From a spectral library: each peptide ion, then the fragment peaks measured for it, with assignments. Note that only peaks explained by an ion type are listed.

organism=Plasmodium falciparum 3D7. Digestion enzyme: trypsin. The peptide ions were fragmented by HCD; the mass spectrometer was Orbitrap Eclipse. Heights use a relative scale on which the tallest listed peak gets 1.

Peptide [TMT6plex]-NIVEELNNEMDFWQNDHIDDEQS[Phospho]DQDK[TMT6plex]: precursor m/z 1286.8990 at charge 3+
mass=110.071, height=0.164 (immonium H);
mass=120.081, height=0.062 (immonium F);
mass=159.092, height=0.117 (immonium W);
mass=223.155, height=0.049 (internal-HI-CO);
mass=225.098, height=0.034 (internal-DH-CO);
mass=230.170, height=1.000 (cleaved tag);
mass=244.093, height=0.035 (internal-NE);
mass=251.150, height=0.031 (internal-HI);
mass=253.093, height=0.054 (internal-DH);
mass=316.218, height=0.107 (a1+);
mass=344.213, height=0.413 (b1+);
mass=366.177, height=0.035 (internal-DHI);
mass=367.136, height=0.045 (internal-NDH);
mass=376.275, height=0.505 (y1+);
mass=429.302, height=0.190 (a2+);
mass=457.297, height=0.310 (b2+);
mass=481.203, height=0.031 (internal-DHID);
mass=491.302, height=0.081 (y2+);
mass=528.369, height=0.030 (a3+);
mass=556.365, height=0.250 (b3+);
mass=602.334, height=0.040 (y3-NH3+);
mass=619.362, height=0.154 (y3+);
mass=685.407, height=0.218 (b4+);
mass=786.455, height=0.067 (a5+);
mass=803.408, height=0.036 (y5-H3PO4+);
mass=814.449, height=0.369 (b5+);
mass=927.533, height=0.117 (b6+);
mass=1041.575, height=0.062 (b7+);
mass=1060.510, height=0.040 (y7-H3PO4+);
mass=1155.618, height=0.039 (b8+);
mass=1284.661, height=0.036 (b9+);
mass=1290.561, height=0.043 (y9-H3PO4+);
mass=1530.724, height=0.038 (b11+)
Match confidence: firm, 99%

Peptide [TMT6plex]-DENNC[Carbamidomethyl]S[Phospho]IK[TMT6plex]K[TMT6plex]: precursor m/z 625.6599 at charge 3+
mass=230.170, height=1.000 (cleaved tag);
mass=345.197, height=0.240 (b1+);
mass=367.270, height=0.063 (y2++);
mass=376.276, height=0.439 (y1+);
mass=423.812, height=0.128 (y3++);
mass=446.245, height=0.076 (a2+);
mass=474.240, height=0.108 (b2+);
mass=587.329, height=0.096 (y5++);
mass=588.283, height=0.131 (b3+);
mass=593.001, height=0.828 (parent-H3PO4+++);
mass=674.331, height=0.066 (a4+);
mass=702.325, height=0.162 (b4+);
mass=716.903, height=0.045 (y8-H3PO4++);
mass=834.360, height=0.058 (a5+);
mass=862.355, height=0.064 (b5+);
mass=931.376, height=0.082 (b6-H3PO4+)
Match confidence: firm, 99%

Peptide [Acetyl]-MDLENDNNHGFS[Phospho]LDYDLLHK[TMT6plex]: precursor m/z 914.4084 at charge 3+
mass=110.071, height=0.321 (immonium H);
mass=120.081, height=0.061 (immonium F);
mass=136.076, height=0.170 (immonium Y);
mass=146.063, height=0.165 (a1+);
mass=174.058, height=0.274 (b1+);
mass=201.123, height=0.226 (internal-DL-CO);
mass=226.082, height=0.045 (internal-EN-H2O);
mass=229.118, height=0.065 (internal-DL);
mass=230.077, height=0.036 (internal-ND);
mass=230.170, height=0.848 (cleaved tag);
mass=243.134, height=0.042 (internal-LE);
mass=244.093, height=0.065 (internal-EN);
mass=251.103, height=0.060 (internal-DY-CO);
mass=257.171, height=0.468 (y2++);
mass=279.098, height=0.089 (internal-DY);
mass=289.085, height=0.296 (b2+);
mass=313.713, height=0.058 (y3++);
mass=358.161, height=0.045 (internal-DLE);
mass=374.174, height=0.083 (a3+);
mass=376.276, height=1.000 (y1+);
mass=392.182, height=0.035 (internal-LDY);
mass=394.125, height=0.053 (internal-DYD);
mass=402.169, height=0.093 (b3+);
mass=495.324, height=0.046 (y2-H2O+);
mass=509.300, height=0.044 (y6++);
mass=513.335, height=0.973 (y2+);
mass=626.419, height=0.301 (y3+);
mass=739.503, height=0.134 (y4+);
mass=828.440, height=0.039 (y12-H3PO4++);
mass=854.529, height=0.094 (y5+);
mass=1017.591, height=0.080 (y6+);
mass=1132.618, height=0.051 (y7+);
mass=1461.782, height=0.053 (y10-H3PO4+);
mass=1518.812, height=0.045 (y11-H3PO4+)
Match confidence: firm, 99%

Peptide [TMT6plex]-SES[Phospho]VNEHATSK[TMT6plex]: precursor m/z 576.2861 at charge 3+
mass=110.071, height=1.000 (immonium H);
mass=181.108, height=0.063 (internal-HA-CO);
mass=209.103, height=0.153 (internal-HA);
mass=230.170, height=0.852 (cleaved tag);
mass=249.098, height=0.083 (internal-EH-H2O);
mass=267.108, height=0.065 (internal-EH);
mass=317.202, height=0.090 (b1+);
mass=376.276, height=0.335 (y1+);
mass=386.729, height=0.085 (y5++);
mass=418.249, height=0.038 (a2+);
mass=446.245, height=0.103 (b2+);
mass=463.308, height=0.382 (y2+);
mass=497.743, height=0.089 (b7-H3PO4++);
mass=498.245, height=0.105 (b7-H3PO4++ M+1);
mass=515.266, height=0.213 (b3-H3PO4+);
mass=546.344, height=0.050 (y3-H2O+);
mass=564.355, height=0.646 (y3+);
mass=614.334, height=0.227 (b4-H3PO4+);
mass=617.382, height=0.087 (y4-H2O+);
mass=635.392, height=0.578 (y4+);
mass=728.378, height=0.301 (b5-H3PO4+);
mass=772.451, height=0.083 (y5+);
mass=826.354, height=0.044 (b5+);
mass=857.419, height=0.396 (b6-H3PO4+);
mass=955.396, height=0.064 (b6+)
Match confidence: firm, 99%